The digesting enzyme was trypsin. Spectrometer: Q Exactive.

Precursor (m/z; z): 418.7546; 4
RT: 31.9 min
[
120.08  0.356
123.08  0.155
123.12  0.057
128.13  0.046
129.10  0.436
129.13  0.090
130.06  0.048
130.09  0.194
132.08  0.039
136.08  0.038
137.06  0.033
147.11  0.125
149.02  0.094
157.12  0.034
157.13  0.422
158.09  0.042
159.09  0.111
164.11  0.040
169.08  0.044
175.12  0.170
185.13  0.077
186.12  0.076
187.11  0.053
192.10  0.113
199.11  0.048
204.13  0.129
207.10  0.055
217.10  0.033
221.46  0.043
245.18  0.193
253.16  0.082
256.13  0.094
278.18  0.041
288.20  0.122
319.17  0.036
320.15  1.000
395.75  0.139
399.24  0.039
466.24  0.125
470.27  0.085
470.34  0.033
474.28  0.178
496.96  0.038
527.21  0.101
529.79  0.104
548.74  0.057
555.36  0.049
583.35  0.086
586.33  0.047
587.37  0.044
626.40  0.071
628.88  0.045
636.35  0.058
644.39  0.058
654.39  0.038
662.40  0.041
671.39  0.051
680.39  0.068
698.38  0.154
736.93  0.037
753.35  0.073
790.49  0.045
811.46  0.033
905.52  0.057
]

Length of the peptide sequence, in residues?
A total of 15 residues.

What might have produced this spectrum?
ALLREALDGFRLLGK (0.99)

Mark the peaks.
ion	m/z
Imm-F	120.08
y1-H2O	129.10
y1-NH3	130.09
y1	147.11
a2	157.13
b2	185.13
y2-H2O	186.12
y2-NH3	187.11
y2	204.13
y7++	395.75
internal LRE	399.24
b9++	470.27
internal GFRL	474.28
a5	555.36
b5	583.35
a6	626.40
b6	654.39
y7	790.49
y8	905.52

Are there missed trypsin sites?
2; cleavage was missed after R4 and R11.

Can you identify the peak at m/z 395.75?
Peak m/z 395.75 -> y7++: the last 7 residues (GFRLLGK), charge 2+.

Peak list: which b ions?
b2, b5, b6 and b9.

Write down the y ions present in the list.
y1, y2, y7 and y8.